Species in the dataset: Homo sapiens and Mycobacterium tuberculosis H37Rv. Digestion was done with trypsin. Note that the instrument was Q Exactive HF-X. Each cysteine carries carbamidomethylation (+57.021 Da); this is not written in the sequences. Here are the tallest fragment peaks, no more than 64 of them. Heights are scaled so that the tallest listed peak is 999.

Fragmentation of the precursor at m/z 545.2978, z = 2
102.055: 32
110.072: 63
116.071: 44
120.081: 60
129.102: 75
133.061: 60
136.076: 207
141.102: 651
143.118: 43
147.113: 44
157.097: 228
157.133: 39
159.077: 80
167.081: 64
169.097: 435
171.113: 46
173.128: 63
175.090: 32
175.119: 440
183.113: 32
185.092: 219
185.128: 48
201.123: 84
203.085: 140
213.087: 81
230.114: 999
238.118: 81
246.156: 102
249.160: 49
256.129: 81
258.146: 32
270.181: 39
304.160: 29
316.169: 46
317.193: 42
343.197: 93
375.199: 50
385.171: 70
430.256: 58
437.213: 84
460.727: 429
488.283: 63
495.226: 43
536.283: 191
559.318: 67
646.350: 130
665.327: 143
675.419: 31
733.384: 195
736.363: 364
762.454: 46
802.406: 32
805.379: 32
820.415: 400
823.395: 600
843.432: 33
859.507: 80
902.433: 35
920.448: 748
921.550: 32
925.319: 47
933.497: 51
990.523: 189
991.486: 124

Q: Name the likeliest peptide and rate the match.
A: VGLSSSALAER
Confidence: 99%

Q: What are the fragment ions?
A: 175.119 is y1+, 304.160 is y2+, 375.199 is y3+, 488.283 is y4+, 559.318 is y5+, 646.350 is y6+, 733.384 is y7+, 820.415 is y8+, 933.497 is y9+, 990.523 is y10+, 157.097 is b2+, 270.181 is b3+, 802.406 is y8-H2O+, 129.102 is a2+, 258.146 is internal GLS, 343.197 is internal SALA, 102.055 is E immonium
Another precursor seems to contribute: PAPSAEVFDR [z=2] - 169.097 is b2+, 437.213 is y3+, 536.283 is y4+, 665.327 is y5+, 736.363 is y6+, 823.395 is y7+, 920.448 is y8+, 991.486 is y9+